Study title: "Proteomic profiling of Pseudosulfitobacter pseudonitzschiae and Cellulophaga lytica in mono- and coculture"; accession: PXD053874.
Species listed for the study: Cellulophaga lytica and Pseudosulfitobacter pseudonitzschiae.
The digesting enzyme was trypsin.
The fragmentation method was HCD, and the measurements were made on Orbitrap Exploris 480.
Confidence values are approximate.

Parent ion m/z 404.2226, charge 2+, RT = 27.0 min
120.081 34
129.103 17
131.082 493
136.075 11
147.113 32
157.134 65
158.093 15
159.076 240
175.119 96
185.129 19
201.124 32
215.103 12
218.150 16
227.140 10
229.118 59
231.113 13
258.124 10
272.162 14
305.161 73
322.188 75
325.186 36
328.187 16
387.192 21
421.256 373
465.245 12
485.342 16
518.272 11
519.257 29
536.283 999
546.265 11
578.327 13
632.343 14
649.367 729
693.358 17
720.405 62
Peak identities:
175.119 → y1
322.188 → y2
421.256 → y3
536.283 → y4
649.367 → y5
325.186 → y5²⁺
720.405 → y6
159.076 → b2
272.162 → b3
387.192 → b4
158.093 → y1-NH3
305.161 → y2-NH3
518.272 → y4-H2O
519.257 → y4-NH3
632.343 → y5-NH3
131.082 → a2
157.134 → int(AI-CO)
185.129 → int(AI)
201.124 → int(ID-CO)
215.103 → int(DV)
229.118 → int(ID)
328.187 → int(IDV)
120.081 → Imm-F
Match: SAIDVFR
Chance of being right: 99%
Next best: none
Modifications: none
Molecular formula: C36H58N10O11
Matched intensity: 95%
Bonds covered: 6 of 6
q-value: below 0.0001
Source protein: Response regulator receiver (Celly_2658, F0R9Y0)
Precursor neutral mass: 806.431 Da